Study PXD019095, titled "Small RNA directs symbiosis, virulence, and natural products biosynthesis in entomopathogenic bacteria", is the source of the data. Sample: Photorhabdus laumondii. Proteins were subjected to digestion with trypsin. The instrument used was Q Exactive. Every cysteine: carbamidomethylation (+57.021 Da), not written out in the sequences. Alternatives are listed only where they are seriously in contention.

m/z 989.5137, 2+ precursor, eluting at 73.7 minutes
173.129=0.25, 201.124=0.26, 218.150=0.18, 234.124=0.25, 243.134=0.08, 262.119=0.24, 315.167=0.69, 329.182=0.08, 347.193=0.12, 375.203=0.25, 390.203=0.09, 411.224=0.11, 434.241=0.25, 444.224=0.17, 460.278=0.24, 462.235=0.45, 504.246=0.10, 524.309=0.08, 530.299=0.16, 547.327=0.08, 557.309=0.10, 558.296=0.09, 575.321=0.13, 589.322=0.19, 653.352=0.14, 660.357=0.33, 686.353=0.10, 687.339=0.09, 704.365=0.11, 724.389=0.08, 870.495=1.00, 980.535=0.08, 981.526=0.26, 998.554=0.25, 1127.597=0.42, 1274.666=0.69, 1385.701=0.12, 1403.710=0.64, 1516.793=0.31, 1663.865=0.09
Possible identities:
- SLNFLEFEQPIAELEAK (prob. 99%)
Modified residues: none
Molecular formula: C91H140N20O29
Error: +1.7 ppm
Intensity explained: 97%
Bond coverage: 13 of 16
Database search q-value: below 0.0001
Source protein: Acetyl-coenzyme A carboxylase carboxyl transferase subunit alpha (accA, Q7N8N1)
Species: Photorhabdus laumondii
Fragment ions:
173.129=0.25 a2, 201.124=0.26 b2, 218.150=0.18 y2, 234.124=0.25 NF-CO internal, 243.134=0.08 LE internal, 262.119=0.24 NF internal, 315.167=0.69 b3, 329.182=0.08 y3-H2O, 347.193=0.12 y3, 375.203=0.25 LNF internal, 390.203=0.09 FLE internal, 411.224=0.11 PIAE internal, 434.241=0.25 a4, 444.224=0.17 b4-H2O, 460.278=0.24 y4, 462.235=0.45 b4, 504.246=0.10 NFLE internal, 524.309=0.08 PIAEL internal, 530.299=0.16 unknown, 547.327=0.08 a5, 557.309=0.10 b5-H2O, 558.296=0.09 b5-NH3, 575.321=0.13 b5, 589.322=0.19 y5, 653.352=0.14 PIAELE internal, 660.357=0.33 y6, 686.353=0.10 b6-H2O, 687.339=0.09 b6-NH3, 704.365=0.11 b6, 724.389=0.08 unknown, 870.495=1.00 y8, 980.535=0.08 unknown, 981.526=0.26 y9-NH3, 998.554=0.25 y9, 1127.597=0.42 y10, 1274.666=0.69 y11, 1385.701=0.12 y12-H2O, 1403.710=0.64 y12, 1516.793=0.31 y13, 1663.865=0.09 y14